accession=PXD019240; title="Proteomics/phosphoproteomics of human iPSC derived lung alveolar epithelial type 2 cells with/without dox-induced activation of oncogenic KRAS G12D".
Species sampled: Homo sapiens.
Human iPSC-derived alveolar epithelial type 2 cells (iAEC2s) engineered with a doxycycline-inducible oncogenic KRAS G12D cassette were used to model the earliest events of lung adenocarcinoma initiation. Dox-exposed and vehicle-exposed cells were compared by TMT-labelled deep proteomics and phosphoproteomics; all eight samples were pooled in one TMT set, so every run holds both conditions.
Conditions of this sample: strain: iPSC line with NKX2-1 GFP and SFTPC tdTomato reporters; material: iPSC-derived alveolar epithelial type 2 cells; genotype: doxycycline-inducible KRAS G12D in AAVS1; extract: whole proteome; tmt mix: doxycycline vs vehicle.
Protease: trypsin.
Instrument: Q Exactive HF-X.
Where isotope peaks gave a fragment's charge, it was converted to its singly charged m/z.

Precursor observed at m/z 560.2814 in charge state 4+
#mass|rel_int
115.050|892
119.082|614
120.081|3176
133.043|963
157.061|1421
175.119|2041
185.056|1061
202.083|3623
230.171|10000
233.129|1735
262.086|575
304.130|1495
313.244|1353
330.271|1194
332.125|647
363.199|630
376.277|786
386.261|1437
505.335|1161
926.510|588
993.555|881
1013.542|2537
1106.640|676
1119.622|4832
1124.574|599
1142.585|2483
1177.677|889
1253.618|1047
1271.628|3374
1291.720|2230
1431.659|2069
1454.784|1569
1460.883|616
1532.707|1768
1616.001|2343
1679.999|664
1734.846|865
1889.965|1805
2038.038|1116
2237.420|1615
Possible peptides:
1) SNFK[+229.1629]TC[+57.0215]EESSFC[+57.0215]K[+229.1629]R: 99%
PTMs: a TMT 6/10/11-plex tag on K4, carbamidomethylation on C6, carbamidomethylation on C12 and a TMT 6/10/11-plex tag on K13; Monoisotopic mass: 2237.0975 Da; Mass error: -0.4 ppm; Explained intensity: 54%; Backbone bonds with an ion: 9 of 13; From protein: Neutral alpha-glucosidase AB (GANAB, Q14697); Protein positions: 36-49; Species: Homo sapiens; Observed mass: 2237.096 Da; Order not fixed by the main ion series: S1-N2, S10-K13
Peak annotations: 230.171: cleaved tag, 202.083: b2, 1271.628: y8, 120.081: F immonium, 1013.542: y6, 1142.585: y7, 1431.659: y9, 175.119: y1, 1889.965: y11, 1532.707: y10, 185.056: b2-NH3, 1253.618: y8-H2O, 133.043: C(cam) immonium, 332.125: b3-NH3, 1124.574: y7-H2O, 926.510: y5